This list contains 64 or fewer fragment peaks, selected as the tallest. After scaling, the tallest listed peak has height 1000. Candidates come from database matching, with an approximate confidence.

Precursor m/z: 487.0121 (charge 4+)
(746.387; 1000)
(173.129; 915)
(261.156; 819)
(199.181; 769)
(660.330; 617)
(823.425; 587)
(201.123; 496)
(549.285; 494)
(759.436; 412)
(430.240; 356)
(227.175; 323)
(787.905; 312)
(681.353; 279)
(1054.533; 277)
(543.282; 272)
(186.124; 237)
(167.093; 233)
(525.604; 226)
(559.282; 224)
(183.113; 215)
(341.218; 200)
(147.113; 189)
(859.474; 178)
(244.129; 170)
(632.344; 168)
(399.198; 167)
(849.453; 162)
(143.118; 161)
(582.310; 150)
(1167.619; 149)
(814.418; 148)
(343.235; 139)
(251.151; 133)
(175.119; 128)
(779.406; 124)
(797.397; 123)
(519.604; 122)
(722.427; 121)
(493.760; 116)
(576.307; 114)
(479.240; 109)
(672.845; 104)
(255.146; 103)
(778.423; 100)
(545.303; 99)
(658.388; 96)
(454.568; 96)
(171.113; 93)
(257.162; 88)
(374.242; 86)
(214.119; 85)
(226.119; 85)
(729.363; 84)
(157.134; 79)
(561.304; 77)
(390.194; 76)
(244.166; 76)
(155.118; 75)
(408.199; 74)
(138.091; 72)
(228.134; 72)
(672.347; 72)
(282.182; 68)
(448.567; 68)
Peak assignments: {"int. VA-CO": 143.118, "int. VA": 171.113, "a2+": 173.129, "y1+": 175.119, "b2-H2O+": 183.113, "b2+": 201.123, "int. GGV": 214.119, "int. VAG": 228.134, "int. LH": 251.151, "y2-NH3+": 255.146, "b3-H2O+": 282.182, "y7-H2O++": 390.194, "y7++": 399.198, "int. GGVH[Carbamidomethyl]": 408.199, "y4+": 430.240, "y12+++": 454.568, "y15+++": 525.604, "y16+++": 549.285, "y5+": 559.282, "y17+++": 582.310, "y6+": 660.330, "y12-H2O++": 672.347, "y12-NH3++": 672.845, "y12++": 681.353, "b8+": 778.423, "y15++": 787.905, "y7+": 797.397, "y16-H2O++": 814.418, "y16++": 823.425, "y10+": 1054.533, "y11+": 1167.619}
Match: VTVAGGVH[Carbamidomethyl]ISGLHTESAPR (prob. 90%)
Modified residues: carbamidomethylation on H8
Formula: C83H137N27O27
Precursor mass error: +0.8 ppm
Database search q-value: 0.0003
Species: Homo sapiens
Measured neutral mass: 1944.019 Da
Residues whose order the peaks leave open: V1-T2, G5-V7, S10-L12, S16-P18

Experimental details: The sample material stems from Homo sapiens. Conditions of this sample: material: cells; extract: anti-Flag immunoprecipitation. Enzyme: trypsin. The instrument was Q Exactive HF, and the fragmentation method was HCD.